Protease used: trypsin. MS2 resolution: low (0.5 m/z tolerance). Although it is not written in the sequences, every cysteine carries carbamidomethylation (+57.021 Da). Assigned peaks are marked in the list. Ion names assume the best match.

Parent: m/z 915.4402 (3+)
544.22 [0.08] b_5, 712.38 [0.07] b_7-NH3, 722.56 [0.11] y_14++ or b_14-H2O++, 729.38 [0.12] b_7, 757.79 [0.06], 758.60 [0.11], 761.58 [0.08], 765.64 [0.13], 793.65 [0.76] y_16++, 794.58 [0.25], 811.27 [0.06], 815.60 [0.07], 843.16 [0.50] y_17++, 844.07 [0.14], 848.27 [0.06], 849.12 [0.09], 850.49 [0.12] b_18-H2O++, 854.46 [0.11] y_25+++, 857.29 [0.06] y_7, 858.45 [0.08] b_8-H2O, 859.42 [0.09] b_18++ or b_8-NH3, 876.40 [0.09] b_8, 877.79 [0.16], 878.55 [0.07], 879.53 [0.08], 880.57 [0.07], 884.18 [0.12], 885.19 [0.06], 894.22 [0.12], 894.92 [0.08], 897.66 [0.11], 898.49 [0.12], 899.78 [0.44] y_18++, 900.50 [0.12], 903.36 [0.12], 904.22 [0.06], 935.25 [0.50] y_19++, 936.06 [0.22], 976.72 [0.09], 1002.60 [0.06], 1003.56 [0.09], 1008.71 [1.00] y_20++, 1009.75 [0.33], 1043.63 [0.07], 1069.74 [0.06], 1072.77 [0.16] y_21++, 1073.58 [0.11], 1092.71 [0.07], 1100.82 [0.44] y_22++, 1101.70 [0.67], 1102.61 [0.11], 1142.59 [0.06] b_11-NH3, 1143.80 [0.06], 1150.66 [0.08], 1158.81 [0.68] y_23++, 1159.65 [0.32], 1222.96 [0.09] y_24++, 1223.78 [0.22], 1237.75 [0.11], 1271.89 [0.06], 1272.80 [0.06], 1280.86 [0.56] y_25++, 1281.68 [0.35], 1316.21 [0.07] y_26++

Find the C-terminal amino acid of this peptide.
R, that is, arginine.

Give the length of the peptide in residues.
27 residues.

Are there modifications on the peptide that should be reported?
Yes (oxidation on M23).

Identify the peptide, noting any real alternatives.
LADEDGQFALVAACAAGGIGHGM(+15.99)IVER (confidence 0.99)

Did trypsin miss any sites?
Zero.

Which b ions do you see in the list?
b5, b7 and b8.